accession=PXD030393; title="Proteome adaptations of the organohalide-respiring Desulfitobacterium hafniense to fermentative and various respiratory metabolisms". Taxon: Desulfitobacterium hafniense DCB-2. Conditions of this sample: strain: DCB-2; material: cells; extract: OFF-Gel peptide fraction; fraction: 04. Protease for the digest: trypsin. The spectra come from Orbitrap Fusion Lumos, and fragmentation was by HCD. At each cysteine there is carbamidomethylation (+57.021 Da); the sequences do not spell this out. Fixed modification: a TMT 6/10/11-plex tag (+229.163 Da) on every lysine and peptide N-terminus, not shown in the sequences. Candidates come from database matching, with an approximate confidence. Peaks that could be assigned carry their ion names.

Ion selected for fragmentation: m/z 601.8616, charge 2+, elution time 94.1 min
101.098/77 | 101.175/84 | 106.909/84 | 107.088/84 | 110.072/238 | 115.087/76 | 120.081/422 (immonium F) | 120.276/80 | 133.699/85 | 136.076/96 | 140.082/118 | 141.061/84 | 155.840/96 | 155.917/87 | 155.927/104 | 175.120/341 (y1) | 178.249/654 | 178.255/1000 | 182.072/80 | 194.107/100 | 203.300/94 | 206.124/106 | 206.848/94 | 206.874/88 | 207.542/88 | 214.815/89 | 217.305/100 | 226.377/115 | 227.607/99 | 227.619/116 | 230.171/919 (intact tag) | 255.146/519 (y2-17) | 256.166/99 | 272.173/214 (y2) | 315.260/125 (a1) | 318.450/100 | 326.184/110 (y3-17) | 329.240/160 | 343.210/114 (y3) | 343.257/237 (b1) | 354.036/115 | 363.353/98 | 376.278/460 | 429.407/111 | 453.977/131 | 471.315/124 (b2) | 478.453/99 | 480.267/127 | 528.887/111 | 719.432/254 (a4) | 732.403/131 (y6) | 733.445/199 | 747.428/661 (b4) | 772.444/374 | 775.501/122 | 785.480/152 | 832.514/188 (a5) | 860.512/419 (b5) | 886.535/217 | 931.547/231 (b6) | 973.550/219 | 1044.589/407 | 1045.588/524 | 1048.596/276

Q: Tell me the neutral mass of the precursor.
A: 1201.709 Da = 2 × (m/z − 1.00728).

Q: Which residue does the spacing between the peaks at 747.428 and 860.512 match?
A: Peak-to-peak difference 113.084; matches leucine or isoleucine (L/I), residue mass 113.084.

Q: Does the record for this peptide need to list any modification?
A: Negative.

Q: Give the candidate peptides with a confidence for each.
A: {"LQEFLAPR": "99%"}

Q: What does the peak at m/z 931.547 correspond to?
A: m/z 931.547 is assigned as b6, that is, the first 6 residues (LQEFLA), charge 1+.

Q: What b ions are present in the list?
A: b1, b2, b4, b5 and b6.